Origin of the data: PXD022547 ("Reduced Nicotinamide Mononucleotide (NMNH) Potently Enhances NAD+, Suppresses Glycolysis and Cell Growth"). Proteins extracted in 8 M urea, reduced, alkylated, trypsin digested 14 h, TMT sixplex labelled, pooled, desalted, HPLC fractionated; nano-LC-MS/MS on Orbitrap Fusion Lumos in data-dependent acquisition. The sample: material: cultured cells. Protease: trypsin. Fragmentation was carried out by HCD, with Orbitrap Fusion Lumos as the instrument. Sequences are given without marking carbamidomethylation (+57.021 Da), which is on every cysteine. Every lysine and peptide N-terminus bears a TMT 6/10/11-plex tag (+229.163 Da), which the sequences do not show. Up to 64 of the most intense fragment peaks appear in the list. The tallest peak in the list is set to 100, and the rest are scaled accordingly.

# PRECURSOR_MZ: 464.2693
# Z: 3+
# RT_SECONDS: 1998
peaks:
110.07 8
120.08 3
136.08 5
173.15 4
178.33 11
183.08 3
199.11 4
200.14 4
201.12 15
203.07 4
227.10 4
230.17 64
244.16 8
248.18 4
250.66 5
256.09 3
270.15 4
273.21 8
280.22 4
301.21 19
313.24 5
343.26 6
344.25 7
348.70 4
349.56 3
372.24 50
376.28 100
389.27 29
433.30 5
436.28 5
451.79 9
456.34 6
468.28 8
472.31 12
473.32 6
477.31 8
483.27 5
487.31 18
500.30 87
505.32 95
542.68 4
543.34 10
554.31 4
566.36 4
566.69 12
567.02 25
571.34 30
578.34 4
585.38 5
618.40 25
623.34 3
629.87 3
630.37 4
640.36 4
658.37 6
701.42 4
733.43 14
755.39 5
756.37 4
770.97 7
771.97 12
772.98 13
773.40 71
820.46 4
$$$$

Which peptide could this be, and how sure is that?
1. AAQASDLEK 99%

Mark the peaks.
internal SD (203.07), whole tag (230.17), a1 (273.21), b1 (301.21), a2 (344.25), b2 (372.24), y1 (376.28), a3 (472.31), b3-NH3 (483.27), y2-H2O (487.31), b3 (500.30), y2 (505.32), a4 (543.34), b4-NH3 (554.31), b4 (571.34), y3 (618.40), b5-H2O (640.36), b5 (658.37), y4 (733.43), b6-H2O (755.39), b6-NH3 (756.37), b6 (773.40), y5 (820.46)